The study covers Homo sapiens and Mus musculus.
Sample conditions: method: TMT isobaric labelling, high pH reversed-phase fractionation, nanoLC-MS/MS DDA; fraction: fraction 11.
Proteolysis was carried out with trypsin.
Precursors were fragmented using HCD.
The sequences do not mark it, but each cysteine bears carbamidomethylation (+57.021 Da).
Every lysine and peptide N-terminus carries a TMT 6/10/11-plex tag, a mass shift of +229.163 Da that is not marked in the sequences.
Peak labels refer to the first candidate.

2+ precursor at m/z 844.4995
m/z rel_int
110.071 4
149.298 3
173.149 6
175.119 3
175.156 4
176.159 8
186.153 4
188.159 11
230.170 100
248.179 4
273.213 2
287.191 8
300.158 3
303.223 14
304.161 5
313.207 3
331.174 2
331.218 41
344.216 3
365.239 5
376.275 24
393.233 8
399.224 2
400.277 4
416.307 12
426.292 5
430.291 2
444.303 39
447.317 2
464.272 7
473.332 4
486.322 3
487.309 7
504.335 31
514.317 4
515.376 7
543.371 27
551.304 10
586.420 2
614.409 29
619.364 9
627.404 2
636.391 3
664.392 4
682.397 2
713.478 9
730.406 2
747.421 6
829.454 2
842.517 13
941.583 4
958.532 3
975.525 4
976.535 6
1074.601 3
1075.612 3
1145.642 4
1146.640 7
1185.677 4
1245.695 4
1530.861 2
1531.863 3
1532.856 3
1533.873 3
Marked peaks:
- 376.28: y1
- 504.34: y2
- 619.36: y3
- 747.42: y4
- 975.53: y6
- 1074.60: y7
- 1145.64: y8
- 331.22: b1
- 444.30: b2
- 543.37: b3
- 614.41: b4
- 713.48: b5
- 842.52: b6
- 941.58: b7
- 486.32: y2-H2O
- 487.31: y2-NH3
- 829.45: y5-NH3
- 426.29: b2-H2O
- 303.22: a1
- 416.31: a2
- 515.38: a3
- 300.16: internal AVE
- 399.22: internal VAVE
- 230.17: intact tag
- 1075.61: y7+i
Likeliest peptide: TIVAVEVQDQK 99%
Modifications: only the fixed ones; Molecular formula: C69[13C]8H132N16[15N]2O23; Monoisotopic mass: 1686.9922 Da; Intensity explained: 71%; Bonds covered: 10 of 10; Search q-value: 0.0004; Neutral mass: 1686.984 Da